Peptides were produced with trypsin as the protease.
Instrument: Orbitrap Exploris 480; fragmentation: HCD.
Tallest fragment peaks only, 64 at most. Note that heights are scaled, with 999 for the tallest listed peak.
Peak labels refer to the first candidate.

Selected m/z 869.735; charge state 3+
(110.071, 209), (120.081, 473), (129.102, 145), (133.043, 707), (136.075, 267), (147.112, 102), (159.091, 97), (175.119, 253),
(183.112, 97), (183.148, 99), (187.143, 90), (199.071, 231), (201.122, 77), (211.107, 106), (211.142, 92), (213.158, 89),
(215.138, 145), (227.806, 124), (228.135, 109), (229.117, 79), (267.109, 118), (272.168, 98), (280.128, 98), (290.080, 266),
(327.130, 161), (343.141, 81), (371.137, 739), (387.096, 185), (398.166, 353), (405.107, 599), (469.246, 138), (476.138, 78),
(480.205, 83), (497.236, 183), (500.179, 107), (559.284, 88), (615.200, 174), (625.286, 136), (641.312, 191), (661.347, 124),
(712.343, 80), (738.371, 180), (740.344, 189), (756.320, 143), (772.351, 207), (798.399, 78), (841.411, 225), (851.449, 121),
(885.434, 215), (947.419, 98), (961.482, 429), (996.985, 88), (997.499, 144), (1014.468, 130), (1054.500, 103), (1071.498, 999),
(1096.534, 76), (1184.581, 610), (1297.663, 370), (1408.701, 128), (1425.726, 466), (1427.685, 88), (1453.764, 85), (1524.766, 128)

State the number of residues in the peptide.
23 residues in total.

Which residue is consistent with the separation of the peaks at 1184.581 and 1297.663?
Gap of 113.082 observed, consistent with residue mass 113.084 for leucine or isoleucine (L/I).

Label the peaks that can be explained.
175.119 → y1 +R
641.312 → y5
772.351 → y6 +M
885.434 → y7 +L
1014.468 → y8 +E
1071.498 → y9 +G
1184.581 → y10 +L
1297.663 → y11 +L
1425.726 → y12 +Q
961.482 → y17²⁺
996.985 → y18²⁺ +A
1054.500 → y19²⁺ +D
211.107 → b2 +(pyro)-QV
371.137 → b3 +C(cam)
500.179 → b4 +E
615.200 → b5 +D
1408.701 → y12-NH3
183.112 → a2
343.141 → a3
228.135 → internal VQ
290.080 → internal C(cam)E
327.130 → internal PDN
387.096 → internal C(cam)ED-H2O
398.166 → internal APDN
405.107 → internal C(cam)ED
497.236 → internal PDNAV
110.071 → immonium H
133.043 → immonium C(cam)

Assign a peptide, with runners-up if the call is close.
(pyro)-QVC(cam)EDAPDNAVQLLGELMNQSHR 99%

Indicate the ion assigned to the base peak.
m/z 1071.498 is y9: the last 9 residues (GELMNQSHR), charge 1+.

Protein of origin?
N-acetylgalactosamine kinase (Galk2, Q68FH4), residues 347 to 369.

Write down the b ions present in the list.
b2, b3, b4 and b5.